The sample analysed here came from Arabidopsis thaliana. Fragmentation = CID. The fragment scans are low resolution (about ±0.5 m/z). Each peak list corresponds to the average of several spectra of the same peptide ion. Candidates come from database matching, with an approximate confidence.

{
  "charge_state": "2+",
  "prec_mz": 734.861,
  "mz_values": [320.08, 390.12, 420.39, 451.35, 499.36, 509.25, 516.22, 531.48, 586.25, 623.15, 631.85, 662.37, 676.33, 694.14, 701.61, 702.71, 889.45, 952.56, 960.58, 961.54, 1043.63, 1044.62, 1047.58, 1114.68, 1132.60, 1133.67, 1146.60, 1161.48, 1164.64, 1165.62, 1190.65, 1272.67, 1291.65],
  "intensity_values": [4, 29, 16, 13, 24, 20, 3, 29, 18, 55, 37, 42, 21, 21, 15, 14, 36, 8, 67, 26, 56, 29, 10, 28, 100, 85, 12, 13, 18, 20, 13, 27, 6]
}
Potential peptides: {"(+304.21)-GHYLNATAGTC(+57.02)": 0.99}
Elemental formula: C55[13C]7H97N18[15N]O20S
Calculated mass: 1467.7083 Da
Explained intensity: 69%
Order not fixed by the main ion series: G1-H2, L4-N5, G9-C11
What each peak is: b8 = 1132.60, b8 iso1 = 1133.67, b6 = 960.58, b7-H2O = 1043.63, b3 = 662.37, b5 = 889.45, b7-H2O iso1 = 1044.62, b7 2+ = 531.48, y4-H2O = 390.12, b8-H2O = 1114.68, b10-H2O = 1272.67, b6 iso1 = 961.54, b2 = 499.36, y7-H2O = 676.33, y5 = 509.25, y9-H2O = 952.56, y3-NH3 = 320.08